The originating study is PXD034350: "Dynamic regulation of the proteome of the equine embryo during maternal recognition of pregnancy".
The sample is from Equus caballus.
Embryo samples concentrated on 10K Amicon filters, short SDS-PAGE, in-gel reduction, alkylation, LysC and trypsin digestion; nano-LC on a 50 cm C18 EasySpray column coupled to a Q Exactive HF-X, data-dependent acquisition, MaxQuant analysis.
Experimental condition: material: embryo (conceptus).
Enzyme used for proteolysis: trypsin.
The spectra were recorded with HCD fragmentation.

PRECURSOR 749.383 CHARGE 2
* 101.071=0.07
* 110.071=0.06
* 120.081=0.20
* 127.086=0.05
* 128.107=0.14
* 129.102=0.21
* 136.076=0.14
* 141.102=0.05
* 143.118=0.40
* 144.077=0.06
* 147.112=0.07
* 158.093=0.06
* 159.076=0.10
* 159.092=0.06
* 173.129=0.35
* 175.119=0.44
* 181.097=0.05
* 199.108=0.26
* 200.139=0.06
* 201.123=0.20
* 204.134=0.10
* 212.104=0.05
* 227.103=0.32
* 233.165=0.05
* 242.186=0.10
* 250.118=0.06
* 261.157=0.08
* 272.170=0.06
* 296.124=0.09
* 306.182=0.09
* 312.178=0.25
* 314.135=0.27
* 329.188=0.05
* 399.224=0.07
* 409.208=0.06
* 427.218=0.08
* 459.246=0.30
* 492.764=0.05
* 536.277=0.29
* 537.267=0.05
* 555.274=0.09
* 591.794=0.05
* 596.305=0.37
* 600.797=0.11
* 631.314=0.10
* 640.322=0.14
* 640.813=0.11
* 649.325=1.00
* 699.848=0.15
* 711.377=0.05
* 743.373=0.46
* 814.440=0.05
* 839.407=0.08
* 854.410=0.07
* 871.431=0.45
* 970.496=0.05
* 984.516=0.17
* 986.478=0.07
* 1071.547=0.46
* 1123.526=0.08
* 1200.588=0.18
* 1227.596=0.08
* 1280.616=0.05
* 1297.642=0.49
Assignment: VTPESLQFHFHR
How sure: very strong
Modifications: none
Elemental formula: C69H100N20O18
Theoretical neutral mass: 1496.7524 Da
Explained intensity: 75%
Bonds covered: 11 of 11
Cleavage: one end was not made by the enzyme
Order not shown by the fragments: none
Fragment assignments: 649.325 is y(10)++ | 1297.642 is y(10) | 743.373 is y(5) | 1071.547 is y(8) | 871.431 is y(6) | 175.119 is y(1) | 596.305 is y(4) | 173.129 is a(2) | 227.103 is internal PE | 459.246 is y(3) | 536.277 is y(8)++ | 314.135 is internal PES | 199.108 is internal TP | 312.178 is y(2) | 201.123 is b(2) | 120.081 is imm(F) | 1200.588 is y(9) | 984.516 is y(7) | 699.848 is y(11)++ | 640.322 is y(10)-H2O++ | 600.797 is y(9)++ | 640.813 is y(10)-NH3++ | 555.274 is internal PESLQ | 296.124 is internal PES-H2O | 427.218 is b(4) | 399.224 is a(4) | 101.071 is imm(Q) | 854.410 is y(6)-NH3 | 110.071 is imm(H) | 409.208 is b(4)-H2O | 158.093 is y(1)-NH3 | 492.764 is y(7)++ | 181.097 is internal TP-H2O | 1280.616 is y(10)-NH3 | 591.794 is y(9)-H2O++